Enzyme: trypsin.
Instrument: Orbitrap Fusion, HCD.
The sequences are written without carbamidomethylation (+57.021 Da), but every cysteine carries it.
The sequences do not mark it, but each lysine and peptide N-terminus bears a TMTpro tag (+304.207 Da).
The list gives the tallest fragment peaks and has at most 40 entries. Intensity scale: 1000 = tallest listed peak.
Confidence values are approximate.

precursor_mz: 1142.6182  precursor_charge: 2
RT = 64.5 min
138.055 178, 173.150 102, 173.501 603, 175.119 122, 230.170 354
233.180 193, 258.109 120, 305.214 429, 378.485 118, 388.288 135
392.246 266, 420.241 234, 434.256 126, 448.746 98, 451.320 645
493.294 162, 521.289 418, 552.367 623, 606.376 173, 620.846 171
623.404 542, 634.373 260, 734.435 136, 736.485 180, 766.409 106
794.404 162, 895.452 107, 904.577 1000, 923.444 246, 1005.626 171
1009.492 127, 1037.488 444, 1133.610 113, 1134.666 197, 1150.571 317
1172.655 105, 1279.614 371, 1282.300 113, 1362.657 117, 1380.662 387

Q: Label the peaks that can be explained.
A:
451.320	y(1)
552.367	y(2)
623.404	y(3)
736.485	y(4)
904.577	y(6)
1005.626	y(7)
1134.666	y(8)
392.246	b(1)
521.289	b(2)
634.373	b(3)
794.404	b(4)
923.444	b(5)
1037.488	b(6)
1150.571	b(7)
1279.614	b(8)
1380.662	b(9)
1362.657	b(9)-H2O
493.294	a(2)
606.376	a(3)
766.409	a(4)
895.452	a(5)
1009.492	a(6)
1133.610	p-H2O 2+
305.214	tag ion

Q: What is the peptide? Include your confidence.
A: SELCENLETPALATK
Posterior probability: 99%

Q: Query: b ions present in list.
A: b1, b2, b3, b4, b5, b6, b7, b8 and b9.

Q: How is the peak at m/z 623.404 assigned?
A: The signal at m/z 623.404 corresponds to y(3), namely the last 3 residues (ATK), charge 1+.